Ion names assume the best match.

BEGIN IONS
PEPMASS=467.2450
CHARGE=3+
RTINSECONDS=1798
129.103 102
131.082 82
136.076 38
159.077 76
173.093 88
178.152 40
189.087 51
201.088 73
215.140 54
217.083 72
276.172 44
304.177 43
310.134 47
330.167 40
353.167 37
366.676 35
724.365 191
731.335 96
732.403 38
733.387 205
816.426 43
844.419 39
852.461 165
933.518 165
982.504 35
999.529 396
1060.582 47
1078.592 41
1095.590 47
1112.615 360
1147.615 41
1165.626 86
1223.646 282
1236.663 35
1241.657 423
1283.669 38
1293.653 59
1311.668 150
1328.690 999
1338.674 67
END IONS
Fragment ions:
y(6)+	724.365
y(7)+ +K	852.461
y(8)+ +F	999.529
y(9)+ +I	1112.615
y(10)+ +E	1241.657
y(11)+ +S	1328.690
b(2)+ +AS	159.077
b(7)+	733.387
y(8)-NH3+	982.504
y(9)-NH3+	1095.590
y(10)-H2O+	1223.646
y(11)-NH3+	1311.668
a(2)+	131.082
internal SE-CO	189.087
internal SE	217.083
internal FK	276.172
internal SEI	330.167
imm. Y	136.076
Best candidate: ASEIFKGKKDNY - 0.99
Calculated mass: 1398.7143 Da; Precursor mass error: -0.8 ppm; Bond coverage: 7 of 11; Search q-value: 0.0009; Protein: Unconventional myosin-Ic (MYO1C, O00159); Protein positions: 877-888; Observed mass: 1398.713 Da; Order not fixed by the main ion series: K8-Y12

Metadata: Taxon: Homo sapiens. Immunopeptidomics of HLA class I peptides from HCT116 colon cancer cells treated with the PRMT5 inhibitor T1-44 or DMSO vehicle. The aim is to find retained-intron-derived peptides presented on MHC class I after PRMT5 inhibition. No protease was used to prepare these peptides. The data come from Orbitrap Fusion Lumos.